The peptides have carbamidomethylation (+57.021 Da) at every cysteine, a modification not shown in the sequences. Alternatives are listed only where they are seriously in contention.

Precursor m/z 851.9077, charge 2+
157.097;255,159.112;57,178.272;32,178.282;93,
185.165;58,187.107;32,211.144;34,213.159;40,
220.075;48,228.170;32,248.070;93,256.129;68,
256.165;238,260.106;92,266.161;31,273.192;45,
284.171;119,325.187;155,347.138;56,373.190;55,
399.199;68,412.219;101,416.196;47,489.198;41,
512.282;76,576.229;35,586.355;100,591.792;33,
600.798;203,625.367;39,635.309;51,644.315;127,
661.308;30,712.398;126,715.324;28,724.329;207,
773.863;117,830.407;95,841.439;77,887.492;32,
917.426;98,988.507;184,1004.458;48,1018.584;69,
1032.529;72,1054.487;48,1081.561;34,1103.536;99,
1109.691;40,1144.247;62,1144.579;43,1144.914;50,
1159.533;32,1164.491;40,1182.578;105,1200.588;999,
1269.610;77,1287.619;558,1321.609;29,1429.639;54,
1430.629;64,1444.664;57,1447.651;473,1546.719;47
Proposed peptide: (+43.01)-LVCSPDFESLLDHK 0.75
Peak assignments: b1 = 157.097, int CS-CO = 220.075, a2 = 228.170, int CS = 248.070, b2 = 256.165, int VC = 260.106, y2-H2O = 266.161, y2 = 284.171, int VCS = 347.138, y3 = 399.199, y7-H2O++ = 412.219, b3 = 416.196, int PDFE = 489.198, y4 = 512.282, int PDFES = 576.229, y10-H2O++ = 591.792, y10++ = 600.798, y5 = 625.367, y11-H2O++ = 635.309, y11++ = 644.315, y6 = 712.398, y12-H2O++ = 715.324, y12++ = 724.329, y13++ = 773.863, y7 = 841.439, y8 = 988.507, y9 = 1103.536, y10-H2O = 1182.578, y10 = 1200.588, y11-H2O = 1269.610, y11 = 1287.619, y12-H2O = 1429.639, y12-NH3 = 1430.629, y12 = 1447.651, y13 = 1546.719

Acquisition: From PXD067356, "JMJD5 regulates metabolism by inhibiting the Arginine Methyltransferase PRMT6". Organisms in this study: Homo sapiens and Mus musculus. Sample conditions: genotype: JMJD5 wild type. Cleaved with trypsin. Data were collected with HCD fragmentation on Orbitrap Fusion Lumos.